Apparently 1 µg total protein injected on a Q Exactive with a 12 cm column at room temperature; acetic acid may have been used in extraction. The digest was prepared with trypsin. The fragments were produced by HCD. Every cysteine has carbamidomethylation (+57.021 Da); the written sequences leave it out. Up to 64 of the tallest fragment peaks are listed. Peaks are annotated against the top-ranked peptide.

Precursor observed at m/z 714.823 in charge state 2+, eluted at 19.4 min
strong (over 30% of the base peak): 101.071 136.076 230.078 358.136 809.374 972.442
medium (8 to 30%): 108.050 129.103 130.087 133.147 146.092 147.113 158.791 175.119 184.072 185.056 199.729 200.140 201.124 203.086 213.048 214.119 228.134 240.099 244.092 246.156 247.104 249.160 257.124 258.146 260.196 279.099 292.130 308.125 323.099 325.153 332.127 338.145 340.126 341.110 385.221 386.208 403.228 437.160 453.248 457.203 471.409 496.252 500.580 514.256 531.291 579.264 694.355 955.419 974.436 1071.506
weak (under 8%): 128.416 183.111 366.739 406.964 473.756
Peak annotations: immonium Q (101.071), y1-H2O (129.103), y1-NH3 (130.087), immonium Y (136.076), y1 (147.113), internal-QV-CO (200.140), b2-NH3 (213.048), internal-QV (228.134), b2 (230.078), internal-DQ (244.092), internal-QQ (257.124), y2-NH3 (258.146), internal-YD (279.099), internal-YQ (292.130), b3-H2O (340.126), b3-NH3 (341.110), b3 (358.136), y3-H2O (385.221), y3-NH3 (386.208), y3 (403.228), b4 (457.203), y4-NH3 (514.256), y4 (531.291), y5 (694.355), y6 (809.374), y7-NH3 (955.419), y7 (972.442), y8 (1071.506)
Putative peptide: NDQVYDYQQQK
Posterior probability: 0.99
Molecular formula: C61H89N17O23; Intensity explained: 68%